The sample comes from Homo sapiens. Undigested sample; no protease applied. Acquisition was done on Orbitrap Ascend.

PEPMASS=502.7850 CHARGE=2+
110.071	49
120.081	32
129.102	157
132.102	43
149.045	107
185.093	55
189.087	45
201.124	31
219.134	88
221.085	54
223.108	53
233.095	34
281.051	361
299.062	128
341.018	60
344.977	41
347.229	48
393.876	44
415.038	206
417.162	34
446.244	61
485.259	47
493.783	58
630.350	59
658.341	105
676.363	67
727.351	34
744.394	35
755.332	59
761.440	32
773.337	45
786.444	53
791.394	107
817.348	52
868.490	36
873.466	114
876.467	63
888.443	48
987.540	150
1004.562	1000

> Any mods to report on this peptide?
None to report.

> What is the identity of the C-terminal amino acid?
L/I = leucine or isoleucine.

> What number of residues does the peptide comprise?
Peptide length = 9 residues.

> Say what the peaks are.
132.102 -> y1 +L; 219.134 -> y2 +S; 347.229 -> y3 +K; 761.440 -> y7; 876.467 -> y8 +D; 658.341 -> b6; 873.466 -> b8 +KS; 201.124 -> y2-H2O; 630.350 -> a6; 493.783 -> precursor-H2O++; 1004.562 -> precursor

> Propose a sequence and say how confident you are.
KDTEAIKSL
P(correct): 99%
Runners-up: none

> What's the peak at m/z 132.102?
The signal at m/z 132.102 corresponds to y1, namely the last residue (L), charge 1+.

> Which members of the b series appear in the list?
b6 and b8.

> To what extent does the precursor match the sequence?
Expected m/z 502.7848; deviation +0.5 ppm.

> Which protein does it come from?
40-kDa huntingtin-associated protein (F8A1, P23610), residues 332 to 340.